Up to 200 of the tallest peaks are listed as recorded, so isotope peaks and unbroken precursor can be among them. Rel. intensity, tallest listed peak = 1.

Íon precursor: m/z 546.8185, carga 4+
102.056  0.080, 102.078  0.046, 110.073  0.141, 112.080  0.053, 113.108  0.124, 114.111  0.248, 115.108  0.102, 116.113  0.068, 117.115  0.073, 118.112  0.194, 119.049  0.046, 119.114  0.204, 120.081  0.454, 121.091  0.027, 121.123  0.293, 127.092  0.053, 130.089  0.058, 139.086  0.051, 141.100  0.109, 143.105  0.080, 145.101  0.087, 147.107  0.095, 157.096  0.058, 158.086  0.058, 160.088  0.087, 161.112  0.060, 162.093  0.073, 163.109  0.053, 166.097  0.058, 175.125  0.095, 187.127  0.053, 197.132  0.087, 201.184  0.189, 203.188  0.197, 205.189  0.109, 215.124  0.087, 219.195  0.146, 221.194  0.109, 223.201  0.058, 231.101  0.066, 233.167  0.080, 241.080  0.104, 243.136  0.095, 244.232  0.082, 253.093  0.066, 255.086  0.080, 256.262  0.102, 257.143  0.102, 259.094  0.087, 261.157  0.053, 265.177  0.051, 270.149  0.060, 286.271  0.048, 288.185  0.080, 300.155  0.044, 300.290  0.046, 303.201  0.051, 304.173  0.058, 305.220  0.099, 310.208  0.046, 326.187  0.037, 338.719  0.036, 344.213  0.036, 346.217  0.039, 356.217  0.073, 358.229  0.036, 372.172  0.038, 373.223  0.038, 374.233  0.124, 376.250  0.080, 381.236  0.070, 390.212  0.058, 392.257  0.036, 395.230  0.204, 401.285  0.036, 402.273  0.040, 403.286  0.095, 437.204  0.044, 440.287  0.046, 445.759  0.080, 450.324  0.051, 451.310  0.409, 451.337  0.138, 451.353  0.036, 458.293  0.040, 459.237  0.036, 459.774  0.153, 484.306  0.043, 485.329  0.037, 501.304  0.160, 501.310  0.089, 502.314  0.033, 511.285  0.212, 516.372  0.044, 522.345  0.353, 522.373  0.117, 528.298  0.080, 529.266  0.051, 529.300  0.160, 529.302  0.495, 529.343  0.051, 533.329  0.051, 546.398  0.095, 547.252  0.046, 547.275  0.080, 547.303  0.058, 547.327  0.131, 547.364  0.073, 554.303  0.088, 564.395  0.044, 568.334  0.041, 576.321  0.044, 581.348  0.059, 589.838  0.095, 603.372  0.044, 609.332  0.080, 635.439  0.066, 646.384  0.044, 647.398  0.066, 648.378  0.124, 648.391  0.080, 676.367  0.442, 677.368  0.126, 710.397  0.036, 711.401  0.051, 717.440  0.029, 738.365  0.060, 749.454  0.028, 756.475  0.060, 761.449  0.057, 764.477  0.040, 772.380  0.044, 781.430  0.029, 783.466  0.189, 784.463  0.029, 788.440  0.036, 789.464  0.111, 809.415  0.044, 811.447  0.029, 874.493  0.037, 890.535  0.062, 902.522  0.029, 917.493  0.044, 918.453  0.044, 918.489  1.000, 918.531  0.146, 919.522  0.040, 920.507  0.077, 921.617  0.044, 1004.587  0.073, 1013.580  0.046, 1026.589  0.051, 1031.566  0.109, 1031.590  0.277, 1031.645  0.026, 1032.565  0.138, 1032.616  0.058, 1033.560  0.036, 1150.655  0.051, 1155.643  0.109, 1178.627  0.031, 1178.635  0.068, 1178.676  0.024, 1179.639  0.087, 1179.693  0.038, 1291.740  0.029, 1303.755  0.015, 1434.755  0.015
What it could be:
#1 [+304.2054]-SHFLEIFLEELAK[+304.2054] (99%)
Modified residues: an iTRAQ 8-plex tag on the N-terminus and an iTRAQ 8-plex tag on K13
Chemical formula: C89[13C]14H162N22[15N]2O27
Cleavages seen: 11 of 12
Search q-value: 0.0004
Source protein: Ribosomal RNA processing protein 1 homolog A (Rrp1, P56183)
Position in protein: 167-179
Order taken from the database: S1-H2
Assignments: y_1 451.310 | y_2 522.345 | y_3 635.439 | y_4 764.477 | b_2 529.302 | b_3 676.367 | b_4 789.464 | b_4^2 395.230 | b_5 918.489 | b_6 1031.590 | b_7 1178.635 | b_7^2 589.838 | b_8 1291.740 | y_4-NH3^2 374.233 | y_7-H2O^2 568.334 | b_2-H2O 511.285 | b_6-H2O 1013.580 | a_2 501.310 | a_3 648.378 | a_7 1150.655 | int(LEI) 356.217 | int(LEE) 372.172 | imm(E) 102.056 | imm(H) 110.073 | tag reporter 113.108 | tag reporter 114.111 | tag reporter 115.108 | tag reporter 116.113 | tag reporter 117.115 | tag reporter 118.112 | tag reporter 119.114 | tag reporter 121.123 | a_2+i 502.314 | b_3+i 677.368 | b_7+i 1179.639

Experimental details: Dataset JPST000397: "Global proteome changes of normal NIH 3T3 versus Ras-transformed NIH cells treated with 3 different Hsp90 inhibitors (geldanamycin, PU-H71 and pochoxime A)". The sample is from Mus musculus. Sample details: material: cultured fibroblast cells; time: 24 h treatment; medium: DMEM with 10% fetal bovine serum; mixed in run: normal NIH-3T3 and Ras-transformed NIH-3T3 cells treated with vehicle (DMSO), geldanamycin, PU-H71 or pochoxime A. Proteins were cut into peptides with trypsin. MS used: TripleTOF 5600.